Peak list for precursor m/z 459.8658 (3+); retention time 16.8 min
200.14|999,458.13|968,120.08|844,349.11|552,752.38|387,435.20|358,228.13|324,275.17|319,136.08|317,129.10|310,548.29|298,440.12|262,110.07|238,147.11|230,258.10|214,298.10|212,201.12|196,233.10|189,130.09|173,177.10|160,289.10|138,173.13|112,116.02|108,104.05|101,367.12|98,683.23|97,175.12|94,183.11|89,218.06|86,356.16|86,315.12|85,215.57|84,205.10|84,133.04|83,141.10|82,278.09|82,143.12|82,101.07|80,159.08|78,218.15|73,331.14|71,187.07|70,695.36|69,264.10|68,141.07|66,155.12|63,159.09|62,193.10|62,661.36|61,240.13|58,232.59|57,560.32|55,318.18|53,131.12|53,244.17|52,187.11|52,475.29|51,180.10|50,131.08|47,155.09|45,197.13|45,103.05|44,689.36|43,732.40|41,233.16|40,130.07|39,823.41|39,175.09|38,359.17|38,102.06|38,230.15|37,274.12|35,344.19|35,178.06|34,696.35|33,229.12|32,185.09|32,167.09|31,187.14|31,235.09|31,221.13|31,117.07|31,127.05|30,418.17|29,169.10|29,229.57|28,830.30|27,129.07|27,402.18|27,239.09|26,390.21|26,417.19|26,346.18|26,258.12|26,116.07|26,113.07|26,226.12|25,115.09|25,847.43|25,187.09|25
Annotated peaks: 200.14 [y(2)-H2O], 458.13 [b(3)], 120.08 [Imm-F], 752.38 [y(7)], 435.20 [y(4)], 275.17 [y(3)], 129.10 [y(1)-H2O], 548.29 [y(5)], 440.12 [b(3)-H2O], 110.07 [Imm-H], 147.11 [y(1)], 298.10 [b(2)], 201.12 [y(2)-NH3], 130.09 [y(1)-NH3], 177.10 [int GF-CO], 289.10 [int C(cam)GA], 683.23 [b(6)], 218.06 [int C(cam)G], 205.10 [int GF], 133.04 [Imm-C(cam)], 141.10 [int PA-CO], 278.09 [b(4)++], 101.07 [int AG-CO], 218.15 [y(2)], 331.14 [int LC(cam)G], 695.36 [y(6)], 318.18 [int GFL], 823.41 [y(8)], 274.12 [int LC(cam)], 418.17 [y(4)-NH3], 169.10 [int PA], 229.57 [b(3)++], 830.30 [b(7)], 129.07 [int AG], 402.18 [int LC(cam)GA], 417.19 [y(4)-H2O], 226.12 [int PAG]
Ranked matches:
* HC(cam)C(cam)PAGFLC(cam)GAK (high)
Calculated mass: 1376.5788 Da; Error: -2.3 ppm; Protein: Progranulin (PAL_GLEAN10004241, L5KTN6); Protein positions: 410-421; Taxon: Pteropus alecto; Residues whose order the peaks leave open: H1-C2

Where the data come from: organism=Pteropus alecto. Experimental condition: strain: PaKi (bat kidney cell line); material: cell lysate immunoprecipitate; treatment: Sindbis virus (SINV-GFP) infection; dose: MOI 0.5; time: 24 h post infection; extract: J2 anti-dsRNA antibody pull-down. Enzymatic digestion was performed using trypsin. Which instrument and fragmentation? Q Exactive HF and HCD.